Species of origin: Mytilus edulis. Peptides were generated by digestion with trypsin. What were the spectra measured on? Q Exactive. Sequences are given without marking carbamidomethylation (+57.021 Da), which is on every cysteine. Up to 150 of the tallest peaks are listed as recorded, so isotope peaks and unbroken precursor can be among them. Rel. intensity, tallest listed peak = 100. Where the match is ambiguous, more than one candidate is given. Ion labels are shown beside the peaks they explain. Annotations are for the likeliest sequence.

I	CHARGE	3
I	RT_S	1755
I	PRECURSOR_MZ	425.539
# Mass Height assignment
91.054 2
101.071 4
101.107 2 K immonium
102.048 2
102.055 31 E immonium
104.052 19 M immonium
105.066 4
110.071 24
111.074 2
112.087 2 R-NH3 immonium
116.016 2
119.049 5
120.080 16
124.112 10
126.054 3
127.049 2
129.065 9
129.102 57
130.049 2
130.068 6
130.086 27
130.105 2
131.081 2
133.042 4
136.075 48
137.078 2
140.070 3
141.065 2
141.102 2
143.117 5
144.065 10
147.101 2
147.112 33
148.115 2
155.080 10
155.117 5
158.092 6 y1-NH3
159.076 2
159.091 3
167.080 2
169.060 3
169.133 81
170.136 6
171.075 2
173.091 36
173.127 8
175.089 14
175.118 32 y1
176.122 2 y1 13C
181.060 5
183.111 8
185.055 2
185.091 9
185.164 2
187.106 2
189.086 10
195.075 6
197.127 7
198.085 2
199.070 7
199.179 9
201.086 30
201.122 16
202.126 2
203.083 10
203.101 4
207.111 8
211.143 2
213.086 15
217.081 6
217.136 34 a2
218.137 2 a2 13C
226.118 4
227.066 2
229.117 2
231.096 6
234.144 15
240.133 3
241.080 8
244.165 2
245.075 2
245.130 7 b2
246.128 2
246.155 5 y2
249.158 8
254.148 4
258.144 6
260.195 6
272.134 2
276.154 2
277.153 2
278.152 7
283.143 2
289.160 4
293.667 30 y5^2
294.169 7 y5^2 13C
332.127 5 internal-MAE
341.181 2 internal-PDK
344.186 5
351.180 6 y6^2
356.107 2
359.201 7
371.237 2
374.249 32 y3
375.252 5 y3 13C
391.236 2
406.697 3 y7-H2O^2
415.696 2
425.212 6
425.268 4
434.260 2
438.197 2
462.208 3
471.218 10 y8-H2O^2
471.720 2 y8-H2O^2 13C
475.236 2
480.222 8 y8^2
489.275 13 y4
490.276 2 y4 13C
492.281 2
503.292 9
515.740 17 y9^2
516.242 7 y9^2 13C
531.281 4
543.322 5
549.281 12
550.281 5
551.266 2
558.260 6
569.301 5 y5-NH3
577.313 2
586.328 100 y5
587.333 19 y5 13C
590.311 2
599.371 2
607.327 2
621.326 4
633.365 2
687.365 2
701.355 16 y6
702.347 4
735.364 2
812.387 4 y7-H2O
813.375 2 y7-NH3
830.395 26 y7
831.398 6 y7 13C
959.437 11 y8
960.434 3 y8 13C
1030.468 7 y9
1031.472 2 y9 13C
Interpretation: LMAEEDPDKAR (0.99)
Modified residues: none
Chemical formula: C52H87N15O20S
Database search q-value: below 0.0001
Observed mass: 1273.595 Da
Order taken from the database: L1-M2